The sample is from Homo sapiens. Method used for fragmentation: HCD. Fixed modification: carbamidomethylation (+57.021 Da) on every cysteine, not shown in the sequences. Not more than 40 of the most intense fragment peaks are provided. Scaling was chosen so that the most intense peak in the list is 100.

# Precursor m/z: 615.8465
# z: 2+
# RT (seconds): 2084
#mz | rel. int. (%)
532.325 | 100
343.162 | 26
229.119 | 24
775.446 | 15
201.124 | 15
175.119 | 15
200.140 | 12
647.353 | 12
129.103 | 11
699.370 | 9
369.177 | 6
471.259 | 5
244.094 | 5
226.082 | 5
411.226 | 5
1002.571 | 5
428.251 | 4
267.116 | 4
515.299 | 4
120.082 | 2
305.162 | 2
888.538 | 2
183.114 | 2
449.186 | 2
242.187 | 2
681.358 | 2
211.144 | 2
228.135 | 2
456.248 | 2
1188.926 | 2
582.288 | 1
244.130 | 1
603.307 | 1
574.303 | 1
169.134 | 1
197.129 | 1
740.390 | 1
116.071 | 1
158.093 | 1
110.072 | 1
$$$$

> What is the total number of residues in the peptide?
Number of residues: 10.

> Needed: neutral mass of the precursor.
M = (m/z − 1.00728) × 2 = 1229.678 Da.

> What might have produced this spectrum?
VENIKDPLFR (secure)

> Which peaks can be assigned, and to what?
ion	m/z
Imm-F	120.082
y(1)-NH3	158.093
y(1)	175.119
int NI-CO	200.140
a(2)	201.124
int PL	211.144
int EN-H2O	226.082
int NI	228.135
b(2)	229.119
int IK	242.187
int EN	244.094
int KD	244.130
y(2)-NH3	305.162
b(3)	343.162
a(4)	428.251
b(4)	456.248
int NIKD	471.259
y(4)-NH3	515.299
y(4)	532.325
y(5)	647.353
b(6)-H2O	681.358
b(6)	699.370
y(6)	775.446
y(7)	888.538
y(8)	1002.571